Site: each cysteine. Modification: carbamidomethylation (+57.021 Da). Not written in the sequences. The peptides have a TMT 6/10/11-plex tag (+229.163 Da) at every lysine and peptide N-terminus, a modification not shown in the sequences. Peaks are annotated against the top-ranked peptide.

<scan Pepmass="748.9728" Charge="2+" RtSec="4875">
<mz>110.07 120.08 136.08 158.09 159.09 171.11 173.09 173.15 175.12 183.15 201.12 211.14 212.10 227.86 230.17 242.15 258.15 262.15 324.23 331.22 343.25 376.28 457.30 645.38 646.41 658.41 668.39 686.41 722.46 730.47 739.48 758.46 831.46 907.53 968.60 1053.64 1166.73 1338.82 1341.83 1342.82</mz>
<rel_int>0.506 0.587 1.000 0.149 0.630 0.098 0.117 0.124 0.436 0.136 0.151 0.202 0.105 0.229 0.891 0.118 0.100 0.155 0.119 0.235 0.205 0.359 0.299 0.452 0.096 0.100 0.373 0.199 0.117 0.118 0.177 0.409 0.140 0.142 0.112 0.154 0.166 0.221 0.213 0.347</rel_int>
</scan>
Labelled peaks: y(1) at 175.12 | y(6) at 739.48 | y(9) at 1053.64 | y(10) at 1166.73 | b(1) at 331.22 | b(4) at 645.38 | b(5) at 758.46 | b(7) at 968.60 | y(1)-NH3 at 158.09 | y(6)-NH3 at 722.46 | a(5) at 730.47 | internal-IPL at 324.23 | whole tag at 230.17
Suggested sequence: TLSNIPLLQIR
Assignment confidence: 0.99
PTMs: only the fixed ones; Calculated mass: 1495.9289 Da; Bond coverage: 6 of 10; Source protein: Ubiquitin-fold modifier-conjugating enzyme 1 (Ufc1, Q7K1Z5); Position in protein: 9-19; Measured neutral mass: 1495.931 Da

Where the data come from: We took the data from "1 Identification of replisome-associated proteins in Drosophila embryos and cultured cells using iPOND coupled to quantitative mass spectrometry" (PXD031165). The specimen is from Drosophila melanogaster. Sample conditions: extract: iPOND streptavidin pull-down of EdU-labelled nascent chromatin; multiplexed conditions: EdU pulse and thymidine chase replicates. Protein digestion was performed with trypsin. These are HCD spectra.